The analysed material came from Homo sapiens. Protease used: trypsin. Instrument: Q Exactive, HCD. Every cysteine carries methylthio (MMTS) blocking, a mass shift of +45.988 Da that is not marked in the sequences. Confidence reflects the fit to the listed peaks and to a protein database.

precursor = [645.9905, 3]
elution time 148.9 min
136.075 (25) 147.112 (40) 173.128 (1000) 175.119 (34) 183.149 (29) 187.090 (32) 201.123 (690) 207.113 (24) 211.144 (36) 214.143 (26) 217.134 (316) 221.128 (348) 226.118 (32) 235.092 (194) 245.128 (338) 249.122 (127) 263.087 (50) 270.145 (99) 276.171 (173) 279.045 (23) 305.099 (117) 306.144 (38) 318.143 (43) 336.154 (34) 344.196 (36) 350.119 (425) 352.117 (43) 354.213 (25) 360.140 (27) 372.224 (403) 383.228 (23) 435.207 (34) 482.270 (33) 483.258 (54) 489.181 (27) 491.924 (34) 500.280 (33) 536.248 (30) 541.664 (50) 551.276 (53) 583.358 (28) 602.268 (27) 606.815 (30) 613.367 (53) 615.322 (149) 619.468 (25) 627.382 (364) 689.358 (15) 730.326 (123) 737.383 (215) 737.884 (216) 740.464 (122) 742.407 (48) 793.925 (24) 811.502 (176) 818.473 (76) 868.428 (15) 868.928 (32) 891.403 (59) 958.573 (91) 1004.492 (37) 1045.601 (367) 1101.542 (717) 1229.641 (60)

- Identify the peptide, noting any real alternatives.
  - SLCIPFKPLCELQPGAK (confident, 99%)

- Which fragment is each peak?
  147.112 [y1]; 173.128 [a2]; 183.149 [int. IP-CO]; 201.123 [b2]; 211.144 [int. IP]; 217.134 [int. PF-CO]; 226.118 [int. QP]; 235.092 [int. LC-CO]; 245.128 [int. PF]; 263.087 [int. LC]; 276.171 [int. FK]; 279.045 [int. CE]; 350.119 [b3]; 354.213 [y4-H2O]; 360.140 [int. CIP]; 372.224 [y4]; 483.258 [y5-NH3]; 489.181 [int. PLCE]; 500.280 [y5]; 551.276 [y10^2]; 583.358 [int. PFKPL]; 602.268 [int. PLCEL]; 606.815 [y11-NH3^2]; 613.367 [y6]; 615.322 [y11^2]; 730.326 [int. PLCELQ]; 737.383 [y13^2]; 737.884 [y13^2 M+1]; 742.407 [y7]; 793.925 [y14^2]; 868.428 [y15^2]; 891.403 [y8]; 1004.492 [y9]; 1101.542 [y10]; 1229.641 [y11]

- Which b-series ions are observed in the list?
  b2 and b3.

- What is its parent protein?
  Bifunctional glutamate/proline--tRNA ligase (EPRS1, P07814), residues 1478 to 1494.